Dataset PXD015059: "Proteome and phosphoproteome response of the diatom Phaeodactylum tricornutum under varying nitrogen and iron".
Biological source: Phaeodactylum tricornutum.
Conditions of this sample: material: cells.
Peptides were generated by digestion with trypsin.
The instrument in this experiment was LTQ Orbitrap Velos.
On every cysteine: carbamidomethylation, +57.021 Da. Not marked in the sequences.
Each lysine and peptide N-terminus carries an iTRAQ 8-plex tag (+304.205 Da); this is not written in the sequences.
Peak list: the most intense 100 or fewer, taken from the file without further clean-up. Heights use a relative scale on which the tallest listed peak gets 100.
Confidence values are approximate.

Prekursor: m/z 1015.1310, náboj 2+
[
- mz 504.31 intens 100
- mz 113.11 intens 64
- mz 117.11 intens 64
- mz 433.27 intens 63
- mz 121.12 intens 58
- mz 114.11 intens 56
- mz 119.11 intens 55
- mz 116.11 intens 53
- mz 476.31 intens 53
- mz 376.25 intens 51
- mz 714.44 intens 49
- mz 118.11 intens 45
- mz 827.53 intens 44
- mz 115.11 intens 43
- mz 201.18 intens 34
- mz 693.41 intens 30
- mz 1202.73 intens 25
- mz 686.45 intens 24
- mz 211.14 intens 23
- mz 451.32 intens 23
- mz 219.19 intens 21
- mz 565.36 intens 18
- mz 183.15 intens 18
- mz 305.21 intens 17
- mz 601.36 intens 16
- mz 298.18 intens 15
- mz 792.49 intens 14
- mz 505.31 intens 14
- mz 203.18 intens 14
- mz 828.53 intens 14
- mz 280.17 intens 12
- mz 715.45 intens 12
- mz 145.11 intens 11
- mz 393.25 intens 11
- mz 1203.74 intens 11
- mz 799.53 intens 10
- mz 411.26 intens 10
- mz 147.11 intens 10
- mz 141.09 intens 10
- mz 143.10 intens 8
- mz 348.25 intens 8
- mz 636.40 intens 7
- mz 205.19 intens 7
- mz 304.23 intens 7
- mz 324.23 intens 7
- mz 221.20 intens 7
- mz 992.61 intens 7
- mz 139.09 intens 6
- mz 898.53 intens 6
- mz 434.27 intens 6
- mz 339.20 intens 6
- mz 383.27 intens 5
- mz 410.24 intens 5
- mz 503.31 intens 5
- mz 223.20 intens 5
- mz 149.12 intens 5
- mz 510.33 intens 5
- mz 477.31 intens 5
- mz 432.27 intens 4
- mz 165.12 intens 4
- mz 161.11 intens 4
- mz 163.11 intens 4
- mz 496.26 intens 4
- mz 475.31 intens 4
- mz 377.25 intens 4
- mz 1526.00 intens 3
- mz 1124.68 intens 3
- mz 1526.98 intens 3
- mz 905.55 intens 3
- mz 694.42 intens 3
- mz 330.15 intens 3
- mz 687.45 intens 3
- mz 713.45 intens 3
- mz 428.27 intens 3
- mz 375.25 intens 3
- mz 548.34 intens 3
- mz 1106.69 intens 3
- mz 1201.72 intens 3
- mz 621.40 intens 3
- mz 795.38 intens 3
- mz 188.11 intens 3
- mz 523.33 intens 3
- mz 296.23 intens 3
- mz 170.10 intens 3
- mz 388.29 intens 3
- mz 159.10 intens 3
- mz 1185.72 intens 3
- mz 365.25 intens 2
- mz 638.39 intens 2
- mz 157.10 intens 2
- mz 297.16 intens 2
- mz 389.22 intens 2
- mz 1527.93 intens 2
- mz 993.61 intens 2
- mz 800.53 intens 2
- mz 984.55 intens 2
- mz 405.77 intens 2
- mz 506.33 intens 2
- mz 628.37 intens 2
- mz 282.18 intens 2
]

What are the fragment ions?
reporter	113.11
reporter	114.11
reporter	115.11
reporter	116.11
reporter	117.11
reporter	118.11
reporter	119.11
reporter	121.12
VG internal	157.10
PI-CO internal	183.15
PI internal	211.14
PLS-H2O internal	280.17
API internal	282.18
PLS internal	298.18
tag ion	305.21
PII internal	324.23
GAPI internal	339.20
a1	348.25
b1	376.25
b1 isotope	377.25
IPLS internal	411.26
b2	433.27
b2 isotope	434.27
y1	451.32
a3	476.31
a3 isotope	477.31
b3	504.31
b3 isotope	505.31
y2	565.36
b4	601.36
y3	636.40
a5	686.45
a5 isotope	687.45
y4	693.41
y4 isotope	694.42
b5	714.44
b5 isotope	715.45
y5	792.49
a6	799.53
a6 isotope	800.53
b6	827.53
b6 isotope	828.53
y7	992.61
y7 isotope	993.61
b9-H2O	1106.69
y9-NH3	1185.72
y9	1202.73
y9 isotope	1203.74

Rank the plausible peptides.
- AGAPIIPLSIVGANK | confident

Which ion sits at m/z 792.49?
At m/z 792.49 the ion is y5, which denotes the last 5 residues (VGANK), charge 1+.